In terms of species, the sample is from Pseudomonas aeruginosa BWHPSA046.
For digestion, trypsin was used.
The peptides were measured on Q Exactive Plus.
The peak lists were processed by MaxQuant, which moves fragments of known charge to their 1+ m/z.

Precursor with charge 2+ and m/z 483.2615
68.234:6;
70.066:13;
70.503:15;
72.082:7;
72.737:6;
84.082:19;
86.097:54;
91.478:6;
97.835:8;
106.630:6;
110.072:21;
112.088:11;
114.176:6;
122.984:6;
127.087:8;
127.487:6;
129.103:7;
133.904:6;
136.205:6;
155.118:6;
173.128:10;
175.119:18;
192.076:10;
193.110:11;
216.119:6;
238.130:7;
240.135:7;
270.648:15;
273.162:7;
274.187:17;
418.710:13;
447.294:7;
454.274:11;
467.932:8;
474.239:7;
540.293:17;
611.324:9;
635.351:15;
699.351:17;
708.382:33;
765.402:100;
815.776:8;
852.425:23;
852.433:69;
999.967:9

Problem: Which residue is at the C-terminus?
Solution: Arginine [R].

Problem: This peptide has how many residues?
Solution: 9 amino acid residues.

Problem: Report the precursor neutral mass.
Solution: Take the m/z, subtract 1.00728, multiply what remains by 2, and you get 964.508 Da.

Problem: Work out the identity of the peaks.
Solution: 175.119 y1, 274.187 y2, 540.293 y4, 270.648 y4(2+), 611.324 y5, 708.382 y6, 765.402 y7, 852.433 y8, 240.135 b3-H2O, 173.128 a2, 70.066 imm. P, 72.082 imm. V, 86.097 imm. L/I, 110.072 imm. H, 112.088 imm. R-NH3

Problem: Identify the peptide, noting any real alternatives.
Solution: LSGPAHEVR (99%)